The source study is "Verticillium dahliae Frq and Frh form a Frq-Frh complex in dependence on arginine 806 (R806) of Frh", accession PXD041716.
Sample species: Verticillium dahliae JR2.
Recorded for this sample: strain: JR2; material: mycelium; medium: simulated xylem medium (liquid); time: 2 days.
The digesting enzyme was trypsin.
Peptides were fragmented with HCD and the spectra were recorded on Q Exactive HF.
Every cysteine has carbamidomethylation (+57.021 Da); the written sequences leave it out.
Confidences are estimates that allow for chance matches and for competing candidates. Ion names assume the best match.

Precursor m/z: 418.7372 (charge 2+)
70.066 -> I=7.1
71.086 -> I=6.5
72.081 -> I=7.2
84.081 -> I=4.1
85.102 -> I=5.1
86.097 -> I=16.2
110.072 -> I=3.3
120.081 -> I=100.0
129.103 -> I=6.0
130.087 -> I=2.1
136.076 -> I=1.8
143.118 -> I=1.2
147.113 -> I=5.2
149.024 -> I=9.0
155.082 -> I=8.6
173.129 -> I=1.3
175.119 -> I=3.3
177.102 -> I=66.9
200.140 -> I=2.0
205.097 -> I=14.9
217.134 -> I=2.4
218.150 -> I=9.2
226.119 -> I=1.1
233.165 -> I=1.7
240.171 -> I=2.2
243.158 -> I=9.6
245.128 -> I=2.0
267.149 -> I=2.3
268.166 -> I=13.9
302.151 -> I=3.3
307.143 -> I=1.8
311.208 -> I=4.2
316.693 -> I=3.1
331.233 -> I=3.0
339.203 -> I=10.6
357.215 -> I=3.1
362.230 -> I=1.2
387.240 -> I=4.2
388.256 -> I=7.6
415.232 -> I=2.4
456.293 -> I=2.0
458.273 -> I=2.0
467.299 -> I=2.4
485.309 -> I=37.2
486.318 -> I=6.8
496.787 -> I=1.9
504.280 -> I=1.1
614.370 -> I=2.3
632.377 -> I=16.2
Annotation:
120.081 immonium F
177.102 a2
485.309 y5
86.097 immonium L/I
632.377 y6
205.097 b2
268.166 internal PGL
339.203 internal PGLA
243.158 y5²⁺
218.150 y2
155.082 internal PG
388.256 y4
70.066 immonium P
129.103 y1-H2O
147.113 y1
84.081 immonium K-NH3
302.151 internal FPG
316.693 y6²⁺
331.233 y3
415.232 internal FPGL
217.134 internal FP-CO
130.087 y1-NH3
200.140 y2-H2O
245.128 internal FP
Candidates, best first:
1. GFFPGLAK [firm, 99%]
PTMs: none; Elemental formula: C42H61N9O9; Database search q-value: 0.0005; Protein: glycerol kinase (BJF96_g3892, A0A2J8C735); Protein positions: 265-272; Protein's organism: Verticillium dahliae; Order not shown by the fragments: G1-F2